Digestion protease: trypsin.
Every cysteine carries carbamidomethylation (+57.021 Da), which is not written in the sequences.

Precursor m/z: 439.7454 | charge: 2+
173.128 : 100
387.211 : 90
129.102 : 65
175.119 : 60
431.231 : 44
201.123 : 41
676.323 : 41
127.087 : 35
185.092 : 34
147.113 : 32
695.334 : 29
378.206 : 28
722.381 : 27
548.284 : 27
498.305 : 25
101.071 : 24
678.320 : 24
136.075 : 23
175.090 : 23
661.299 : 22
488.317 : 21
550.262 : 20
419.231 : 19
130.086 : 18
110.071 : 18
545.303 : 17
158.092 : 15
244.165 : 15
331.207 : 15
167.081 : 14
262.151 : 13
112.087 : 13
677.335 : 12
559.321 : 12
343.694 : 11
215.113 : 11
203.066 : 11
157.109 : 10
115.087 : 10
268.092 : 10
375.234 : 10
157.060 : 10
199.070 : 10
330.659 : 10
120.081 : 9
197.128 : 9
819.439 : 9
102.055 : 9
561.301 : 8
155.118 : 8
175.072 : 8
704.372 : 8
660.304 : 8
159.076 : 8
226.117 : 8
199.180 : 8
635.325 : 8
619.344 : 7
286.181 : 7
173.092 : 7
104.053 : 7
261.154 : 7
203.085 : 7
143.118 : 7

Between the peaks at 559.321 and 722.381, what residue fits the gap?
Gap 163.060: tyrosine (Y), residue mass 163.063.

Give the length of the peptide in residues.
The peptide is 7 residues long.

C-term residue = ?
R, that is, arginine.

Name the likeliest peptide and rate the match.
RYVEVGR
Assignment confidence: strong, 95%

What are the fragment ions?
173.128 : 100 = ?
387.211 : 90 = ?
129.102 : 65 = ?
175.119 : 60 = y1
431.231 : 44 = parent-NH3²⁺
201.123 : 41 = ?
676.323 : 41 = ?
127.087 : 35 = ?
185.092 : 34 = ?
147.113 : 32 = ?
695.334 : 29 = ?
378.206 : 28 = ?
722.381 : 27 = y6
548.284 : 27 = b4
498.305 : 25 = ?
101.071 : 24 = ?
678.320 : 24 = ?
136.075 : 23 = imm. Y
175.090 : 23 = ?
661.299 : 22 = ?
488.317 : 21 = ?
550.262 : 20 = ?
419.231 : 19 = ?
130.086 : 18 = ?
110.071 : 18 = ?
545.303 : 17 = ?
158.092 : 15 = y1-NH3
244.165 : 15 = ?
331.207 : 15 = y3
167.081 : 14 = ?
262.151 : 13 = ?
112.087 : 13 = imm. R-NH3
677.335 : 12 = ?
559.321 : 12 = y5
343.694 : 11 = ?
215.113 : 11 = y2-NH3
203.066 : 11 = ?
157.109 : 10 = y1-H2O
115.087 : 10 = ?
268.092 : 10 = ?
375.234 : 10 = ?
157.060 : 10 = ?
199.070 : 10 = ?
330.659 : 10 = ?
120.081 : 9 = ?
197.128 : 9 = ?
819.439 : 9 = ?
102.055 : 9 = imm. E
561.301 : 8 = ?
155.118 : 8 = ?
175.072 : 8 = ?
704.372 : 8 = b6
660.304 : 8 = ?
159.076 : 8 = ?
226.117 : 8 = ?
199.180 : 8 = ?
635.325 : 8 = ?
619.344 : 7 = ?
286.181 : 7 = ?
173.092 : 7 = ?
104.053 : 7 = ?
261.154 : 7 = ?
203.085 : 7 = ?
143.118 : 7 = ?